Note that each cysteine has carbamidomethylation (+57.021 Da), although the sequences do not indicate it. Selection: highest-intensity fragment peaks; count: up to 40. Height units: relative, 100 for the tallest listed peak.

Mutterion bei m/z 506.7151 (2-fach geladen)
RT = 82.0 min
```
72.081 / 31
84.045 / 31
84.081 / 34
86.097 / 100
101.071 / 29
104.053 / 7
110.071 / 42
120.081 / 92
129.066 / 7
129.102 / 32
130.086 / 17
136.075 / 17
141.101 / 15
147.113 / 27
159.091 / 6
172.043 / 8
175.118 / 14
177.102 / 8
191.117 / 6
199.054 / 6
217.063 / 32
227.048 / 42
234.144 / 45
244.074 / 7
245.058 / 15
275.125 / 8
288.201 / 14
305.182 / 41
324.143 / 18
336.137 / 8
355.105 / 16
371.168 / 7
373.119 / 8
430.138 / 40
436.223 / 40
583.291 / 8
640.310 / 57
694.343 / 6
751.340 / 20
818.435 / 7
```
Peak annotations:
mz,ion
147.113,y1 +K
234.144,y2 +S
305.182,y3 +A
436.223,y4 +M
583.291,y5 +F
640.310,y6 +G
751.340,y7 +Q(-nh3)
373.119,b3 +CTQ(-nh3)
430.138,b4 +G
129.102,y1-H2O
130.086,y1-NH3
244.074,b2-H2O
355.105,b3-H2O
336.137,internal-GFM
84.081,imm(K-NH3)
104.053,imm(M)
120.081,imm(F)
Call: CTQ(-nh3)GFMASK
Estimated probability: 55%
Observed mass: 1011.416 Da

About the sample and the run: The peptides come from proteins digested with trypsin. Instrument for these spectra: Q Exactive Plus.